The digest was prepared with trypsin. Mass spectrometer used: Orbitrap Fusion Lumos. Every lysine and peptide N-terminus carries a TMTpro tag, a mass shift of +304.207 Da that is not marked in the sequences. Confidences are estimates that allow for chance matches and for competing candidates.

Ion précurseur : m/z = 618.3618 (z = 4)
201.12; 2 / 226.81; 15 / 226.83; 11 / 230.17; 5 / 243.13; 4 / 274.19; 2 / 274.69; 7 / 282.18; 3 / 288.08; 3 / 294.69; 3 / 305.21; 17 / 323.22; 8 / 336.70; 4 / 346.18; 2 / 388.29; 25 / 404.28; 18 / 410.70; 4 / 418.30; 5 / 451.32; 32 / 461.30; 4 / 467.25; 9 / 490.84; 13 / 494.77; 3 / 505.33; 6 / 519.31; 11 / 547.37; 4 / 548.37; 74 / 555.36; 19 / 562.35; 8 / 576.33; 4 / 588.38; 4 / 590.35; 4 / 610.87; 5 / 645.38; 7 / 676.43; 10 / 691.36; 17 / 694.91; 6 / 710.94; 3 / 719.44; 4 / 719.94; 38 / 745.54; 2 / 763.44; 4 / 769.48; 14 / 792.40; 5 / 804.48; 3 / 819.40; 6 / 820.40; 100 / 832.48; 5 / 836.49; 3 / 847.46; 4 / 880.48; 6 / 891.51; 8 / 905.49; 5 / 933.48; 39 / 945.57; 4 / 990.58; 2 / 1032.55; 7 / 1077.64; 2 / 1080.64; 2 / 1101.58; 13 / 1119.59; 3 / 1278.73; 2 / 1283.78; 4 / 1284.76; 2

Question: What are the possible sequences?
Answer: VN[Deamidated]GDEIVSIEEKPK 0.99

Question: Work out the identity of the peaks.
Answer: 201.12 (internal SI), 243.13 (internal EI), 274.69 (y2++), 288.08 (internal N[Deamidated]GD), 305.21 (whole tag), 404.28 (b1), 451.32 (y1), 490.84 (y3++), 519.31 (b2), 548.37 (y2), 555.36 (y4++), 562.35 (internal EK), 576.33 (b3), 610.87 (y5-H2O++), 676.43 (y6++), 691.36 (b4), 710.94 (y7-H2O++), 719.94 (y7++), 769.48 (y8++), 792.40 (a5), 804.48 (internal IEEK), 820.40 (b5), 905.49 (a6), 933.48 (b6), 1032.55 (b7), 1101.58 (b8-H2O), 1119.59 (b8)

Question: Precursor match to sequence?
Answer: Computed m/z 618.3610, giving +1.3 ppm error.

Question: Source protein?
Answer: Mannose-1-phosphate guanyltransferase (Bd1685, Q6MME9), residues 264 to 277.